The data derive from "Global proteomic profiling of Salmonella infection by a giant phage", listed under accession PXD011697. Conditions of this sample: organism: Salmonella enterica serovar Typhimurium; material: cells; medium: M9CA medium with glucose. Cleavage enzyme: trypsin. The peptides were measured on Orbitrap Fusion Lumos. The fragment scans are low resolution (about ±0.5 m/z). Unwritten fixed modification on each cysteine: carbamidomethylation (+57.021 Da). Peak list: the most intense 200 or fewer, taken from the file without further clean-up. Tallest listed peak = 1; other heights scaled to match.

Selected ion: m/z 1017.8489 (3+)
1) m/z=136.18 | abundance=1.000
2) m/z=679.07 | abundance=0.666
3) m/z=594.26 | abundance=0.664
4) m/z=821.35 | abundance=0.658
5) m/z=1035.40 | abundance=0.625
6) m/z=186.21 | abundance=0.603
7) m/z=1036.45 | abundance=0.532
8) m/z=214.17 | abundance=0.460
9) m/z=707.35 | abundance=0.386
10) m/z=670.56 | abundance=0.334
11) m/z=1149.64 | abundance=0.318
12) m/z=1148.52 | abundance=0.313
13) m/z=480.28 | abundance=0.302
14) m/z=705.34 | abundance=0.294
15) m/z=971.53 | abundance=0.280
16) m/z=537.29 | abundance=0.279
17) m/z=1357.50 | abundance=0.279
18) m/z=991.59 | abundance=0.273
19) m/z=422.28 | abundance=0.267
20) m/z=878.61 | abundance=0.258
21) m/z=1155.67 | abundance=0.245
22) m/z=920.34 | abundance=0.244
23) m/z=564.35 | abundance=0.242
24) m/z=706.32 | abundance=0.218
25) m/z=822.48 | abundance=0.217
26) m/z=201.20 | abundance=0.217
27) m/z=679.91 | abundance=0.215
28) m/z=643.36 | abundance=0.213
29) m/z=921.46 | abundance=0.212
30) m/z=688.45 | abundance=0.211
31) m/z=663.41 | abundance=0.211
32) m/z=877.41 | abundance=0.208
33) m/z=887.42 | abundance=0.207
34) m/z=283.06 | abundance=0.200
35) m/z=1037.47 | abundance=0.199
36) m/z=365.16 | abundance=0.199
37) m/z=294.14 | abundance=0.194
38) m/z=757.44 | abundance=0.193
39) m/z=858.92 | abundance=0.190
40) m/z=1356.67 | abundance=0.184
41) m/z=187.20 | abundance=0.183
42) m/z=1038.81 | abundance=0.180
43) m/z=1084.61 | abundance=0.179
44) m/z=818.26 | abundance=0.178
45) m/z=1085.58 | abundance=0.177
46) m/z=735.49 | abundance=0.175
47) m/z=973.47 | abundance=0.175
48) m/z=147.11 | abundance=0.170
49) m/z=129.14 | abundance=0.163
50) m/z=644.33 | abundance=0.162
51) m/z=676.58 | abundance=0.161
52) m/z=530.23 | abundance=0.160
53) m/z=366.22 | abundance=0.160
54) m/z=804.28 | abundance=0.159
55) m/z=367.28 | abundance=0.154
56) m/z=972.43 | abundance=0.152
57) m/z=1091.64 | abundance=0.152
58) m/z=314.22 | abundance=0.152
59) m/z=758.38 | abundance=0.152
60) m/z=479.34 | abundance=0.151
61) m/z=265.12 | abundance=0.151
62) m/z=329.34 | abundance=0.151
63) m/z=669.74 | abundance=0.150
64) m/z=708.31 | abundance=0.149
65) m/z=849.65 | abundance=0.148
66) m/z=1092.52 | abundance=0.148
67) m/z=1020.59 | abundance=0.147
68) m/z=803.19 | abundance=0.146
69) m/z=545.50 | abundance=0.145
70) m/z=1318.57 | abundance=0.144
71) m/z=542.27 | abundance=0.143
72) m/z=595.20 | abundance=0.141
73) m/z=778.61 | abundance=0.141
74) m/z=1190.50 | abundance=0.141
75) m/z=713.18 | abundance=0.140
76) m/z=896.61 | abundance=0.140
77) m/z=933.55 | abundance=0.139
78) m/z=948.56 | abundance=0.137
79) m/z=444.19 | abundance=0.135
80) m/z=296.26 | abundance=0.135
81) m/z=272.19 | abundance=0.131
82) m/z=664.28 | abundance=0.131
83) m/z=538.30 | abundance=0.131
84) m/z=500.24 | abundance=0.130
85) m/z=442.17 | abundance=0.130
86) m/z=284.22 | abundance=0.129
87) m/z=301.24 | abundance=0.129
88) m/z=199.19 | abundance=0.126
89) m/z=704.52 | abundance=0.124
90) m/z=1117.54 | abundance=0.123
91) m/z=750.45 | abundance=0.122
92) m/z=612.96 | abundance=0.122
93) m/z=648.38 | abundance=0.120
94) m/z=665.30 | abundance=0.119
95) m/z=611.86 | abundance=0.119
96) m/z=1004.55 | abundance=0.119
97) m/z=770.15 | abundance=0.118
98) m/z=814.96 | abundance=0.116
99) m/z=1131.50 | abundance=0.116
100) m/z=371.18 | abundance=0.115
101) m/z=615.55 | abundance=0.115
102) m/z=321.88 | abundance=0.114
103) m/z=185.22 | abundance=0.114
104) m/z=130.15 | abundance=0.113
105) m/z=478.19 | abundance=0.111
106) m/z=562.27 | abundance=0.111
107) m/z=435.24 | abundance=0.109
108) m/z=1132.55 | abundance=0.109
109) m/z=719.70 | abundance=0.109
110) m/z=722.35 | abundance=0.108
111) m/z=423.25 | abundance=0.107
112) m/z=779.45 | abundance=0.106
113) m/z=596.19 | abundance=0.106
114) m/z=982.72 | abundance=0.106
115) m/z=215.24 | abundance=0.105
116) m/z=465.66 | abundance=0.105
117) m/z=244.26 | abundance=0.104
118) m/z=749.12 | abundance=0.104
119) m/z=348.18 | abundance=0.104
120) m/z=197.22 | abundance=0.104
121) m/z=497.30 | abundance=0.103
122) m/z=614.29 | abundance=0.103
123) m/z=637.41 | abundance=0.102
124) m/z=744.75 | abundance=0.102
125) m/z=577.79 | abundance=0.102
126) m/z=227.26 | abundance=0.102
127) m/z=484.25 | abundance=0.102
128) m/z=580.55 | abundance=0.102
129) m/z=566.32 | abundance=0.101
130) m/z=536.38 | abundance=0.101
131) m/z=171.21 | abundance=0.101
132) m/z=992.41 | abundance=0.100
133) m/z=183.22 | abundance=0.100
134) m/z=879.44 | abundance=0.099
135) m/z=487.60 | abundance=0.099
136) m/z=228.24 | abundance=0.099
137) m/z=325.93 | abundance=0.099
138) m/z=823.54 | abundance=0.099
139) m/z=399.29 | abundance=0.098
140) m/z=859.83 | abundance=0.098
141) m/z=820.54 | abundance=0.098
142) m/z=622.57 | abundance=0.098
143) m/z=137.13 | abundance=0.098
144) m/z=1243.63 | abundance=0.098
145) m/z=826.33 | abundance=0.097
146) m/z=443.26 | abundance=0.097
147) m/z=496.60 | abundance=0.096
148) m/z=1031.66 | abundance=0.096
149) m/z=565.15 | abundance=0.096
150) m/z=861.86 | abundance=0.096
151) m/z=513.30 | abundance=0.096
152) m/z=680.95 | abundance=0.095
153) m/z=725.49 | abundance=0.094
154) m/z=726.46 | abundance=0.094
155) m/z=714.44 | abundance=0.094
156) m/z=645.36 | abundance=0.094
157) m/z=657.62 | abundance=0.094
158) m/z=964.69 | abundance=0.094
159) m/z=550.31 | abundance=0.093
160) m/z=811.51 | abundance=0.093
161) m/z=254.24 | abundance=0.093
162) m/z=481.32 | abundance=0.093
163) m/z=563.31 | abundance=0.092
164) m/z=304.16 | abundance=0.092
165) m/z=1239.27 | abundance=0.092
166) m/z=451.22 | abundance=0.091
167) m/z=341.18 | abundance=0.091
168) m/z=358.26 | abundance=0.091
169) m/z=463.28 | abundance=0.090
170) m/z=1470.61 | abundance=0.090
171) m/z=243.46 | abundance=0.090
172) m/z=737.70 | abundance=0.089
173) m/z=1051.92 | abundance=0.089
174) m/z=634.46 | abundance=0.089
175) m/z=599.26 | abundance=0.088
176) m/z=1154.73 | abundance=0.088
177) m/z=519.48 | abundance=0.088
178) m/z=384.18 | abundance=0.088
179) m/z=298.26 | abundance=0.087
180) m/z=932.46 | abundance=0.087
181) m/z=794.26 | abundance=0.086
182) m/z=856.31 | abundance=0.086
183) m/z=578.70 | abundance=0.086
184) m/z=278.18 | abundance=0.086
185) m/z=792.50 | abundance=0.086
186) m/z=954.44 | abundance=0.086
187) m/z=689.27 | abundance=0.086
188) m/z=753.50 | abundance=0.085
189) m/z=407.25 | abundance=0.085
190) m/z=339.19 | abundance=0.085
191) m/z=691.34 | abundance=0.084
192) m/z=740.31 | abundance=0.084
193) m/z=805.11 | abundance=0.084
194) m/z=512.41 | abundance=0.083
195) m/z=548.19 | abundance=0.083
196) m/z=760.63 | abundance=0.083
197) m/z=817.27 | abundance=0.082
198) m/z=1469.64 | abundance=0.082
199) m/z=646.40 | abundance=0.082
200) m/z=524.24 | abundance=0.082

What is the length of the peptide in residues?
It has 27 residues.

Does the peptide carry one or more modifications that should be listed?
Yes, the peptide bears oxidation on M25.

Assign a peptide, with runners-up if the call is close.
ISLIHVDVNYSDLYTGLIDVNLGDM[Oxidation]QK, 99%

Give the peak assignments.
Imm-Y (136.18), y1 (147.11), b2 (201.20), b4 2+ (214.17), b3 (314.22), y3 (422.28), y3 13C (423.25), y4 (537.29), y4 13C (538.30), b5 (564.35), y5 (594.26), y5 13C (595.20), b6 (663.41), b12 2+ (679.07), y6 (707.35), y6 13C (708.31), b13 2+ (735.49), y7 (821.35), y7 13C (822.48), b9 (991.59), b9 13C (992.41), y9 (1035.40), y10 (1148.52), b12 (1356.67)